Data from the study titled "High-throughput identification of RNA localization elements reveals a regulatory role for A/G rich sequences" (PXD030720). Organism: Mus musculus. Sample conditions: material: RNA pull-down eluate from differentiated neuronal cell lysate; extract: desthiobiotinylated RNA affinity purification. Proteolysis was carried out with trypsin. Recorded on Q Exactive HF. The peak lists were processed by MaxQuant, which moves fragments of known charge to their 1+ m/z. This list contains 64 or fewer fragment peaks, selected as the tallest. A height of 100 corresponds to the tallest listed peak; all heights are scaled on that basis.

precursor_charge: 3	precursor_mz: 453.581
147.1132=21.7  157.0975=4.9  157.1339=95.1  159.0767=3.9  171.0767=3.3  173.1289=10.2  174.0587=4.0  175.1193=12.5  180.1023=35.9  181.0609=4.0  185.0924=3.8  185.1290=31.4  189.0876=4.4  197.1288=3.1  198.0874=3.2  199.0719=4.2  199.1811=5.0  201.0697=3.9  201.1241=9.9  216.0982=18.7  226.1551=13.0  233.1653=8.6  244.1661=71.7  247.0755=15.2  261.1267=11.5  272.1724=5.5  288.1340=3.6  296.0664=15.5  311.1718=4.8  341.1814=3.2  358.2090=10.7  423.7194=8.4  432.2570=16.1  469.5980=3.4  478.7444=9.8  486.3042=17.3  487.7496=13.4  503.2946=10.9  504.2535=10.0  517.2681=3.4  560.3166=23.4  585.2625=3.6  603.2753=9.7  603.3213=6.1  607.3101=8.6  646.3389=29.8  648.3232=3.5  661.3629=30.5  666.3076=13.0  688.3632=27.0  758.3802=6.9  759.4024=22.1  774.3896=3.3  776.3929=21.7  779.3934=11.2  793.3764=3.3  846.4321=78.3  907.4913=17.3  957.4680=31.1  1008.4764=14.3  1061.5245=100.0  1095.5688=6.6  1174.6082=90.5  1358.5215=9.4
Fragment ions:
147.1132 → y1 +K
244.1661 → y2 +P
358.2090 → y3 +N
486.3042 → y4 +K
688.3632 → y6 +SD
759.4024 → y7 +A
846.4321 → y8 +S
423.7194 → y8^2+
487.7496 → y9^2+ +Q
1061.5245 → y10 +S
1174.6082 → y11 +L
185.1290 → b2 +AL
226.1551 → y2-H2O
341.1814 → y3-NH3
957.4680 → y9-NH3
478.7444 → y9-H2O^2+
157.1339 → a2
159.0767 → int SA
173.1289 → int LS-CO
198.0874 → int SQ-H2O
201.1241 → int LS
216.0982 → int SQ
Putative IDs:
1) ALLSQSASDKNPK | high, 99%
PTMs: none; Formula: C57H99N17O21; Bond coverage: 10 of 12; Source protein: UPF0711 protein C18orf21 homolog (Q5XFZ0); Location: 195-207; Residues the ladder does not order: A1-L2, S8-D9